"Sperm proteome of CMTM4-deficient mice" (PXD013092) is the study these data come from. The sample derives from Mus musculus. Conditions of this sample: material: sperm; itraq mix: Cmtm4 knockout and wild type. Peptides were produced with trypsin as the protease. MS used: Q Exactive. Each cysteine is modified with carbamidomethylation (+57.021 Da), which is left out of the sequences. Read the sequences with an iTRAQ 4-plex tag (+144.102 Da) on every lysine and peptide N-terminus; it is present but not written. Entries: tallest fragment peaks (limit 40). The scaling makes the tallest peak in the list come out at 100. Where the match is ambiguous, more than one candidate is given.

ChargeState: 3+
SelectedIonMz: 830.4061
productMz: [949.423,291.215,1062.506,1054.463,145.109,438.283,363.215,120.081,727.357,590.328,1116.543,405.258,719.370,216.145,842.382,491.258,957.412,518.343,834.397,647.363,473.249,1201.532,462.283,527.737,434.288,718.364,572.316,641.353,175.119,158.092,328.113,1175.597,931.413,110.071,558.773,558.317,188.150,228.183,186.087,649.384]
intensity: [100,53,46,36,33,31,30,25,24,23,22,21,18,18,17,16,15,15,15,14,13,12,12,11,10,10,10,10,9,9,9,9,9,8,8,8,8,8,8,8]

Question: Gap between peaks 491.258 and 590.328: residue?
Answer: Observed difference: 99.070. Matching residue: valine (V). Residue mass: 99.068.

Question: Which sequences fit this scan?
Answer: TSGTVEDDLIIFPDDCEFK
Match confidence: 0.99
Other contenders: n/a

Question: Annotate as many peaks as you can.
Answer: [(120.081, "imm(F)"), (145.109, "whole tag"), (291.215, "y1"), (328.113, "PDD internal"), (438.283, "y2"), (473.249, "b4-H2O"), (491.258, "b4"), (527.737, "y7^2"), (572.316, "b5-H2O"), (590.328, "b5"), (719.370, "b6"), (727.357, "y4"), (834.397, "b7"), (842.382, "y5"), (931.413, "b8-H2O"), (949.423, "b8"), (957.412, "y6"), (1054.463, "y7"), (1062.506, "b9"), (1175.597, "b10"), (1201.532, "y8")]

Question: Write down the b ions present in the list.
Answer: b4, b5, b6, b7, b8, b9 and b10.